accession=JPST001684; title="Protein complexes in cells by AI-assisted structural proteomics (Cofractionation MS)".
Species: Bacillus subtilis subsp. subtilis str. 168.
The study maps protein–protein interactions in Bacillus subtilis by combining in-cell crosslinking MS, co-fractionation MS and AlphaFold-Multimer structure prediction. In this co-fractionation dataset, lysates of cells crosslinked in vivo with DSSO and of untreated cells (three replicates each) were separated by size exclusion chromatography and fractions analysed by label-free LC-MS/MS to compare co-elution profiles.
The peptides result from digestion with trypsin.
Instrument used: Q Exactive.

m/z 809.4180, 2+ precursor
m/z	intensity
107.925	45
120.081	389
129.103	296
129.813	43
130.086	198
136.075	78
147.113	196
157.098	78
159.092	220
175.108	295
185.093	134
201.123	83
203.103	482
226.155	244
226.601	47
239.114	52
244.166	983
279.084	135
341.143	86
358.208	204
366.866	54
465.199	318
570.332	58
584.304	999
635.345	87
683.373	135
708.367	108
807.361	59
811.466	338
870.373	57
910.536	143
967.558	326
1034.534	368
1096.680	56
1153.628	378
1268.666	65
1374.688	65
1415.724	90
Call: TTFDWGVKVPENPK
P(correct): 99%
Also possible: none in contention
Mods: none; Elemental formula: C75H112N18O22; Theoretical neutral mass: 1616.8199 Da; Precursor error: +1.0 ppm; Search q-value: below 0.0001; Taxon: Bacillus subtilis
Labelled peaks: 584.30 (y5), 244.17 (y2), 203.10 (b2), 120.08 (imm F), 1153.63 (y10), 1034.53 (b9), 811.47 (y7), 967.56 (y9), 465.20 (b4), 129.10 (y1-H2O), 175.11 (a2), 226.16 (y2-H2O), 159.09 (imm W), 358.21 (y3), 130.09 (y1-NH3), 147.11 (y1), 910.54 (y8), 683.37 (y6), 185.09 (b2-H2O), 708.37 (y12++), 1415.72 (y12), 341.14 (int(PEN)), 157.10 (int(GV)), 1268.67 (y11), 807.36 (b7)